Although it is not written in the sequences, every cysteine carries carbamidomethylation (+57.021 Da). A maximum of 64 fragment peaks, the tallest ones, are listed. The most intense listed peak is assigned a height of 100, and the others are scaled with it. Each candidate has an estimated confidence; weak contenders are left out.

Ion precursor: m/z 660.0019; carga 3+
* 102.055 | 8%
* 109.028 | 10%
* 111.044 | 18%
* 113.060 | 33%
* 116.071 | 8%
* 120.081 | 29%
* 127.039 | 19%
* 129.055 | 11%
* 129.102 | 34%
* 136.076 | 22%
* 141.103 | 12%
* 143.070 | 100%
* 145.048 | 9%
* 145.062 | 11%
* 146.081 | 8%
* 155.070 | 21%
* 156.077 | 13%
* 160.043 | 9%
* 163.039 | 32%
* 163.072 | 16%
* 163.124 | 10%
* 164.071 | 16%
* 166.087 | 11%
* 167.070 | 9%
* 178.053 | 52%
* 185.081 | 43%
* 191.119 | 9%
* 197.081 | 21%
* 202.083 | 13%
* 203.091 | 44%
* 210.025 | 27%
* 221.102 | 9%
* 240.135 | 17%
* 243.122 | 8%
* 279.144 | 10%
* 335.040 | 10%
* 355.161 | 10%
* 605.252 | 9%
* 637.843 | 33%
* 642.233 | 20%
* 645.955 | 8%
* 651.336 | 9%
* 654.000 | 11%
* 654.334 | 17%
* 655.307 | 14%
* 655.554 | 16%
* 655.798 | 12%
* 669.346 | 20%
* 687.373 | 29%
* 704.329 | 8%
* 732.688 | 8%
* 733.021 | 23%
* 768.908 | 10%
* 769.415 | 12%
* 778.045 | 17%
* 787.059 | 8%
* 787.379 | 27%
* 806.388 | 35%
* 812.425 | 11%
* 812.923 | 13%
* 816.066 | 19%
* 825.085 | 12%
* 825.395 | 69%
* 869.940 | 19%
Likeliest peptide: (pyro)-QKDSYVGDEAQSKRGILT, probability 90%
Modifications: cyclisation to pyroglutamate on the N-terminus | Molecular formula: C84H136N24O31 | Calculated monoisotopic mass: 1976.9803 Da | Error: +1.8 ppm | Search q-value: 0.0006 | Precursor neutral mass: 1976.984 Da
Marked peaks: y1-H2O = 102.06, imm(Y) = 136.08, b2 = 240.14, b3 = 355.16, b5 = 605.25, y12++ = 637.84, p-H2O+++ = 654.00, p-NH3+++ = 654.33, y13++ = 687.37, b6 = 704.33, y14++ = 768.91, y14++ isotope = 769.42, y15++ = 812.43, y15++ isotope = 812.92, y16++ = 869.94

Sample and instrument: Derived from Homo sapiens. Human ileum-derived organoids with doxycycline-inducible NEUROG3 were differentiated into enteroendocrine cells to study prohormone processing. CRISPR-Cas9 knockouts of hormone-processing proteases (PCSK1, PCSK2, PCSK1/PCSK2, CPE, CPB1 and others) were compared with parental and wild-type sibling clones by peptidomics of intracellular lysates and stimulated secretomes, in technical triplicates. Conditions of this sample: genotype: CPE knockout. No protease digestion was performed before the peptides were measured. Note that the instrument was Orbitrap Exploris 480.